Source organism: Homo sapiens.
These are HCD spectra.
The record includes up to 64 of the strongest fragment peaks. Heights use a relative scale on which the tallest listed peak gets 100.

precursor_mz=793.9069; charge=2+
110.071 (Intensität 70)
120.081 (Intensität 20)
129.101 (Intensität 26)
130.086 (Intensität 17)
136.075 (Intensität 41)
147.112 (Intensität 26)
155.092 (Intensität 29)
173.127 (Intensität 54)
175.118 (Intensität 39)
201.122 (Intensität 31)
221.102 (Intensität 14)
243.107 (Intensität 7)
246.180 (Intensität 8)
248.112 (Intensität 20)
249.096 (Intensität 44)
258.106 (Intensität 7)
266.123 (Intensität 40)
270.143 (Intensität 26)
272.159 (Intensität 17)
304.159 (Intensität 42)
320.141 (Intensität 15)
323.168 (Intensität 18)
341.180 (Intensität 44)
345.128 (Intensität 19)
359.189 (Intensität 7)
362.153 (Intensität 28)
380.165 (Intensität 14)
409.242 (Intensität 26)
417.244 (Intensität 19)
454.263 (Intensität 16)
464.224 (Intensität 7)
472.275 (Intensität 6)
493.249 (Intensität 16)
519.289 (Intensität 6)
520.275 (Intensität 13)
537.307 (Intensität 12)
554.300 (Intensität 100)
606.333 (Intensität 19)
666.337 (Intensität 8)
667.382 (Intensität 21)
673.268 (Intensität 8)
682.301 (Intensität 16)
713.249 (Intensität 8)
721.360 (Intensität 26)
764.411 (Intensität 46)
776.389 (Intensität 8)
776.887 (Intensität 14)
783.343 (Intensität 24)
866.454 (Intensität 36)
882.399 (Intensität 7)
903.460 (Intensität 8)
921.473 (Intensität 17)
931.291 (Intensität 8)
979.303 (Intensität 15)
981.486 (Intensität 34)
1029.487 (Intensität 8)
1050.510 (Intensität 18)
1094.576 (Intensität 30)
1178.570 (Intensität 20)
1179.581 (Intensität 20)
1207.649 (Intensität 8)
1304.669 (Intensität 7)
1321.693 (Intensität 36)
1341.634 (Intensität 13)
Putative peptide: HQNLLDSLEQYVK
Match confidence: 99%
Modified residues: none
Chemical formula: C70H111N19O23
Precursor mass error: -6.8 ppm
Share of listed intensity explained: 56%
Cleavages seen: 10 of 12
Source protein: Ubiquitin carboxyl-terminal hydrolase 9X (USP9X, Q93008)
Protein's organism: Homo sapiens
Precursor neutral mass: 1585.799 Da
Residues whose order the peaks leave open: H1-Q2, S7-L8
Interpreted peaks: 110.071 (immonium H), 173.127 (internal SL-CO), 249.096 (b2-NH3), 136.075 (immonium Y), 266.123 (b2), 1321.693 (y11), 866.454 (y7), 981.486 (y8), 201.122 (internal SL), 1094.576 (y9), 362.153 (b3-H2O), 409.242 (y3), 721.360 (b6), 147.112 (y1), 129.101 (y1-H2O), 1179.581 (b10 iso1), 248.112 (b2-H2O), 1178.570 (b10), 606.333 (b5), 1050.510 (b9), 921.473 (b8), 130.086 (y1-NH3), 493.249 (b4), 380.165 (b3), 520.275 (y4-NH3), 1341.634 (b11), 537.307 (y4), 1207.649 (y10), 246.180 (y2), 666.337 (y5), 903.460 (b8-H2O), 1304.669 (y11-NH3), 258.106 (internal EQ), 243.107 (internal QN), 519.289 (y4-H2O)